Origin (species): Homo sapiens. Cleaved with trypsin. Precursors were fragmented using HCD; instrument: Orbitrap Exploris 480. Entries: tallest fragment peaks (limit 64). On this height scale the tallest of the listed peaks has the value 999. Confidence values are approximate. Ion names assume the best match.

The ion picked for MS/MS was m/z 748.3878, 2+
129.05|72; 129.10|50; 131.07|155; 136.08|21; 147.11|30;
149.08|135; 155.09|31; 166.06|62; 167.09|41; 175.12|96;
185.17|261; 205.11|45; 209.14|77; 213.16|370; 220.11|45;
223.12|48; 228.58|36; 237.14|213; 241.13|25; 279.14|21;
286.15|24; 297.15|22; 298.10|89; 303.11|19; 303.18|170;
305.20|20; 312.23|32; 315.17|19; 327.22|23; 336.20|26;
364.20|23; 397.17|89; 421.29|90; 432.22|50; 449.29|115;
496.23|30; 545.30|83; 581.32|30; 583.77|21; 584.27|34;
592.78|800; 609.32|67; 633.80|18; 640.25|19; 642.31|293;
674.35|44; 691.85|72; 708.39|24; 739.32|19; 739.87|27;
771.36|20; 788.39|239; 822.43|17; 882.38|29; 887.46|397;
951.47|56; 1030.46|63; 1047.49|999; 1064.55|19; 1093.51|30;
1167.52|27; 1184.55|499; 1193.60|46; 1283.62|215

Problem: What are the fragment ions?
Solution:
- 175.12: y1
- 303.18: y2
- 432.22: y3
- 545.30: y4
- 674.35: y5
- 788.39: y6
- 887.46: y7
- 1047.49: y8
- 1184.55: y9
- 592.78: y9++
- 1283.62: y10
- 642.31: y10++
- 691.85: y11++
- 213.16: b2
- 312.23: b3
- 449.29: b4
- 609.32: b5
- 708.39: b6
- 822.43: b7
- 951.47: b8
- 1064.55: b9
- 1193.60: b10
- 286.15: y2-NH3
- 771.36: y6-NH3
- 1030.46: y8-NH3
- 1167.52: y9-NH3
- 583.77: y9-H2O++
- 584.27: y9-NH3++
- 633.80: y10-NH3++
- 185.17: a2
- 421.29: a4
- 581.32: a5
- 739.87: precursor-NH3++
- 209.14: int. VH-CO
- 237.14: int. VH
- 298.10: int. HC[+57.0215]
- 336.20: int. VVH
- 397.17: int. VHC[+57.0215]
- 496.23: int. VVHC[+57.0215]

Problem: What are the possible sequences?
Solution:
  IVVHC[+57.0215]VNEIEQR	99%